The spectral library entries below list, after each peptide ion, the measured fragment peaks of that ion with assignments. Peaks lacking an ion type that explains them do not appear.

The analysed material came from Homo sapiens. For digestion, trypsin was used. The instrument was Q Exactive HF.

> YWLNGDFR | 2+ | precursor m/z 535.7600
{907.441, 194} (y7)
{721.360, 999} (y6)
{608.278, 249} (y5)
{350.150, 438} (b2)
{322.188, 855} (y2)
{322.156, 415} (a2)
{175.119, 142} (y1)
{159.091, 113} (immonium W)
{136.076, 753} (immonium Y)
{120.081, 396} (immonium F)
Posterior probability: 90%

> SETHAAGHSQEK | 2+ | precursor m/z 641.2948
{964.453, 180} (y9)
{827.400, 999} (y8)
{756.364, 832} (y7)
{685.331, 161} (y6)
{654.285, 210} (b7)
{632.290, 177} (precursor-H2O 2+)
{568.241, 431} (b11 2+)
{533.258, 491} (y10 2+)
{526.225, 255} (b5)
{524.252, 204} (y10-H2O 2+)
{491.246, 473} (y4)
{482.732, 872} (y9 2+)
{455.189, 531} (b4)
{427.193, 236} (a4)
{258.144, 239} (y2-H2O)
{239.114, 470} (int(TH))
{217.082, 242} (b2)
{189.087, 167} (a2)
{147.113, 194} (y1)
{110.072, 821} (immonium H)
Posterior probability: 99%

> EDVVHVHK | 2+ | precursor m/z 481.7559
{679.340, 198} (b6)
{619.366, 290} (y5)
{562.261, 271} (b5-H2O)
{520.299, 790} (y4)
{502.290, 258} (y4-H2O)
{472.754, 448} (precursor-H2O 2+)
{383.239, 326} (y3)
{365.227, 178} (y3-H2O)
{336.204, 193} (int(VVH))
{326.135, 225} (b3-H2O)
{284.172, 999} (y2)
{266.160, 763} (y2-H2O)
{245.077, 334} (b2)
{237.134, 338} (int(VH))
{227.066, 581} (b2-H2O)
{147.113, 322} (y1)
{130.086, 611} (y1-NH3)
{129.102, 884} (y1-H2O)
{110.071, 679} (immonium H)
{102.055, 171} (a1)
Posterior probability: 99%

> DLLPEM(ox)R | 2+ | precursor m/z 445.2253
{661.331, 53} (y5)
{597.334, 148} (y5-CH4SO)
{548.248, 517} (y4)
{484.251, 828} (y4-CH4SO)
{342.201, 31} (b3)
{322.154, 57} (y2)
{274.628, 228} (y4 2+)
{258.156, 142} (y2-CH4SO)
{242.629, 33} (y4-CH4SO 2+)
{229.118, 460} (b2)
{201.123, 999} (a2)
{175.118, 47} (y1)
Posterior probability: 90%